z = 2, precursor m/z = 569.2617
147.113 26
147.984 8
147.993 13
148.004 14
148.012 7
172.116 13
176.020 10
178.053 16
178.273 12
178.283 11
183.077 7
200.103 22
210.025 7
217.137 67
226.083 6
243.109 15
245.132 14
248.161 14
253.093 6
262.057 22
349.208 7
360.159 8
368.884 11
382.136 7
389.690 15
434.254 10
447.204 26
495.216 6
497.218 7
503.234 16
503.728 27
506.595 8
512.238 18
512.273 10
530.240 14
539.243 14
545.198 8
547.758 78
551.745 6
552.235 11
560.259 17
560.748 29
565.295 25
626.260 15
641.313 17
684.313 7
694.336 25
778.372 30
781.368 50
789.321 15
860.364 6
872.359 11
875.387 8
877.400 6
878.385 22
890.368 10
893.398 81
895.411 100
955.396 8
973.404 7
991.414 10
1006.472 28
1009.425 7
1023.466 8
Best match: [+43.0058]-AQNSEMRMK
Estimated confidence: medium
Measured neutral mass: 1136.509 Da
Fragment annotation: 147.113 (y1+), 226.083 (b2-NH3+), 243.109 (b2+), 434.254 (y3+), 503.234 (y8-H2O++), 503.728 (y8-NH3++), 512.238 (y8++), 560.259 (precursor-H2O++), 560.748 (precursor-NH3++), 565.295 (y4+), 694.336 (y5+), 781.368 (y6+), 860.364 (b7+), 877.400 (y7-H2O+), 878.385 (y7-NH3+), 895.411 (y7+), 973.404 (b8-H2O+), 991.414 (b8+), 1023.466 (y8+)

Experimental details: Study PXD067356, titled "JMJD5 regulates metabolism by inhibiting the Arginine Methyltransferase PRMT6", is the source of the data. The study covers Homo sapiens and Mus musculus. Conditions of this sample: genotype: JMJD5 catalytically dead mutant. Proteins were digested with trypsin. The mass spectrometer used was Orbitrap Fusion Lumos, with HCD as the fragmentation method.